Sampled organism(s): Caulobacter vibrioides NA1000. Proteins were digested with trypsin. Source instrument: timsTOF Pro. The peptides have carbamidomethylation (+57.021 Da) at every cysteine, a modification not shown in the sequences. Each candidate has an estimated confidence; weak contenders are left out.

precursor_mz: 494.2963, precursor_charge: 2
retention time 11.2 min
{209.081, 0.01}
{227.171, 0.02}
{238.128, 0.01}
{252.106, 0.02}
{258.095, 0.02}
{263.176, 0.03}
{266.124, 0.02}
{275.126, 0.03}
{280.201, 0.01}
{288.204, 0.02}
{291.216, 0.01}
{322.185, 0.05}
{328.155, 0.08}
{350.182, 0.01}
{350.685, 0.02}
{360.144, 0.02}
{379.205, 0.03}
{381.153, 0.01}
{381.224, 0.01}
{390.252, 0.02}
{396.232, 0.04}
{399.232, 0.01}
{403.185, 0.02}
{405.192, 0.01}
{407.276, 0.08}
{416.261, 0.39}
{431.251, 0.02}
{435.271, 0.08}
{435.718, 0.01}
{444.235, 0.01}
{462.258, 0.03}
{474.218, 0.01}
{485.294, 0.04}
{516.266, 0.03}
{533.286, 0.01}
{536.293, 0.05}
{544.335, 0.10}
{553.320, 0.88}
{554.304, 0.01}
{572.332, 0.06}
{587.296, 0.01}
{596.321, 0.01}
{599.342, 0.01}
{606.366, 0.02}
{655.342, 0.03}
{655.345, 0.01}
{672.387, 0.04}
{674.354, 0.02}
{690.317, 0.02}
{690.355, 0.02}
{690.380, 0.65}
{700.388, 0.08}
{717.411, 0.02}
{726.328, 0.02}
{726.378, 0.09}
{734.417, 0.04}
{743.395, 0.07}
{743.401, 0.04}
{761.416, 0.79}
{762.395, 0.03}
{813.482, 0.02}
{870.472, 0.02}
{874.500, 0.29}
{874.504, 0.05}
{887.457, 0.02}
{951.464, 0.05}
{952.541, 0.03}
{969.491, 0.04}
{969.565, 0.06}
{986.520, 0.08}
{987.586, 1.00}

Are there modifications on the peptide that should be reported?
Negative.

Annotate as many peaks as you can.
266.124 [internal HGA], 275.126 [internal HH], 280.201 [b3-H2O], 288.204 [y2], 322.185 [internal LAH], 399.232 [y4-NH3], 403.185 [internal AHHG], 407.276 [a4], 416.261 [y4], 435.271 [b4], 485.294 [precursor-H2O²⁺], 536.293 [y5-NH3], 544.335 [a5], 553.320 [y5], 572.332 [b5], 690.380 [y6], 700.388 [b7], 761.416 [y7], 874.500 [y8], 987.586 [precursor]

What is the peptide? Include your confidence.
1. LLAHHGALR: very strong, 99%

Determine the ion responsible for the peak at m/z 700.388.
That's b7 at m/z 700.388, in other words the first 7 residues (LLAHHGA), charge 1+.

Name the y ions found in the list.
y2, y4, y5, y6, y7 and y8.

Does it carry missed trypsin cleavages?
None present.

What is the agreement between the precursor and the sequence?
Referenced to the computed m/z of 494.2960, the error is +0.7 ppm.